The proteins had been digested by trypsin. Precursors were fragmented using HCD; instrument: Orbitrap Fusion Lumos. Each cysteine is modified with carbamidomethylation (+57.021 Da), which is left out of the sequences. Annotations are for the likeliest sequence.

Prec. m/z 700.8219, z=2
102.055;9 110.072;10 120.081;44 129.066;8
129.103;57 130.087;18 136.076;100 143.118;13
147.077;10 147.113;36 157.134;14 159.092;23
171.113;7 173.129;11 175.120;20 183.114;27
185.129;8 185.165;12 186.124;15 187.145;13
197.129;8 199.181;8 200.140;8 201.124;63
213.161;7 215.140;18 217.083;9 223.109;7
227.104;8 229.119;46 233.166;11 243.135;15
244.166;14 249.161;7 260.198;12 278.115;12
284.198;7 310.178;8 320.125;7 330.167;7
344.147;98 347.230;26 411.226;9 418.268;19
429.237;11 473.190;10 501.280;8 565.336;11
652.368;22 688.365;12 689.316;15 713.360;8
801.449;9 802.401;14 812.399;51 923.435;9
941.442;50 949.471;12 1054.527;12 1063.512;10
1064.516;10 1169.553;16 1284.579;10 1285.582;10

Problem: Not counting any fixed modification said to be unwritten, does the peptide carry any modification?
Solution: None.

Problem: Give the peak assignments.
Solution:
136.076  immonium Y
129.103  y1-H2O
120.081  immonium F
147.113  y1
130.087  y1-NH3
689.316  y5
802.401  y6
949.471  y7
147.077  a2
1064.516  y8 M+1
1063.512  y8
310.178  y2
320.125  b3-H2O
330.167  internal LTD

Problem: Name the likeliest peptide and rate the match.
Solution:
- SSYNFLTDYYK [99%]
Likely also present: LDDLECSFASLK/2 at m/z 699.33, with b2 229.119, y2 260.198, b3 344.147, y3 347.230, y4 418.268, y5 565.336, y6 652.368, y7 812.399, y8 941.442, y9 1054.527, y10 1169.553, y11 1284.579